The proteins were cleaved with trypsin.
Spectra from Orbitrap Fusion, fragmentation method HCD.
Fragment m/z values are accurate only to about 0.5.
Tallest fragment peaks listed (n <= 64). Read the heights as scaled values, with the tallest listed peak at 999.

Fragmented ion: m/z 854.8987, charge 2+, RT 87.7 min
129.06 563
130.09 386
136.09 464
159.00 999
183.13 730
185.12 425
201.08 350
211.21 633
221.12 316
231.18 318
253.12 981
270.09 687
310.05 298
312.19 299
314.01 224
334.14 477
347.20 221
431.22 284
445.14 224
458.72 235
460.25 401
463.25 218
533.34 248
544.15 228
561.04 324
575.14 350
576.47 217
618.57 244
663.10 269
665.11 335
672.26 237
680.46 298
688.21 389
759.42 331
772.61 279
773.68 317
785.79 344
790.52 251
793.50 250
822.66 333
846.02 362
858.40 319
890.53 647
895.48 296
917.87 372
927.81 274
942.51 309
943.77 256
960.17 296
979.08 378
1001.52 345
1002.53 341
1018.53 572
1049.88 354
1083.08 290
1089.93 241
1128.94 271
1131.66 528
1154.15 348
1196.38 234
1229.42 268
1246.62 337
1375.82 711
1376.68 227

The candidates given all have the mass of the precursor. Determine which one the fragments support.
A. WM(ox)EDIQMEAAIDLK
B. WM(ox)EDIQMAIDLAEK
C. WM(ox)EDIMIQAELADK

Option B, WM(ox)EDIQMAIDLAEK.

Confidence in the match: 0.98
Peak labels:
- y3, 347.20
- y4, 460.25
- y7, 759.42
- y8, 890.53
- y9, 1018.53
- y10, 1131.66
- y11, 1246.62
- y12, 1375.82
- b2, 334.14
- b3, 463.25
- y1-H2O, 129.06
- b3-H2O, 445.14
- y12++ or y6, 688.21
- precursor-H2O++, 846.02
- y12 isotope, 1376.68